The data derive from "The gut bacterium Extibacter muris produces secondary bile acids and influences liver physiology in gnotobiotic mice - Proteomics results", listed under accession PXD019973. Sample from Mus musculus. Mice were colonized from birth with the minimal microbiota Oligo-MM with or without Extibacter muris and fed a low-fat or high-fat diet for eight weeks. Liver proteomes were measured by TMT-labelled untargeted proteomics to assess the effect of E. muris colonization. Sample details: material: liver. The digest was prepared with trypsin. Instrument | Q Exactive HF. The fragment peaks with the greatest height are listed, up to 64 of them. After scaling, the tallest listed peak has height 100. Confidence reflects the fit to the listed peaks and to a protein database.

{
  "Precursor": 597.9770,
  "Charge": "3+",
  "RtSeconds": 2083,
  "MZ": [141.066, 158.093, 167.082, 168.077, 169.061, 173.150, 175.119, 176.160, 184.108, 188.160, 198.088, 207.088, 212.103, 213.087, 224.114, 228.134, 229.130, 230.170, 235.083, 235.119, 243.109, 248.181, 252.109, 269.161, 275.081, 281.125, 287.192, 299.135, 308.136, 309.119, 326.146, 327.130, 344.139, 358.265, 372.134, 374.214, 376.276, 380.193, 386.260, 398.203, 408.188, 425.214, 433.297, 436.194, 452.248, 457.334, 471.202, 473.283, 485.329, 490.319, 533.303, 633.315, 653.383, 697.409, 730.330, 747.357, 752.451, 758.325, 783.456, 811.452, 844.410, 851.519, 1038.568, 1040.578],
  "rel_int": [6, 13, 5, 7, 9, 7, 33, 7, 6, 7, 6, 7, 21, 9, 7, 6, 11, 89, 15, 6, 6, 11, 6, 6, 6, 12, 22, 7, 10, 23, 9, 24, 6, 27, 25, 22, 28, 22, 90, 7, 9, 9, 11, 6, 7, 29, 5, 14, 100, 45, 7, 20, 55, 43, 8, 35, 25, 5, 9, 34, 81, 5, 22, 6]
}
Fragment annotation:
y1-NH3	158.093
y1	175.119
PN-CO internal	184.108
PN internal	212.103
PD internal	213.087
NH-CO internal	224.114
VGA internal	228.134
y2-NH3	229.130
cleaved tag	230.170
HP internal	235.119
NH internal	252.109
NC[Carbamidomethyl] internal	275.081
b1	287.192
PDN internal	327.130
a2	358.265
PNC[Carbamidomethyl] internal	372.134
y4	374.214
b2	386.260
a3	457.334
PNC[Carbamidomethyl]V internal	471.202
y5	473.283
b3	485.329
y6	633.315
b5	697.409
y7-NH3	730.330
y7	747.357
a6	783.456
b6	811.452
y8	844.410
Suggested sequence: [TMT6plex]-GVVPDNHPNC[Carbamidomethyl]VGAAR
How sure: 0.99
Modified residues: a TMT 6/10/11-plex tag on the N-terminus and carbamidomethylation on C10
Molecular formula: C72[13C]4H123N24[15N]O23S
Error: +2.4 ppm
Matched intensity: 65%
Bond coverage: 11 of 14
From protein: 2-hydroxyacyl-CoA lyase 1 (Hacl1, Q9QXE0)
Organism: Mus musculus
Observed mass: 1790.909 Da
Order not shown by the fragments: P4-D5, G12-A14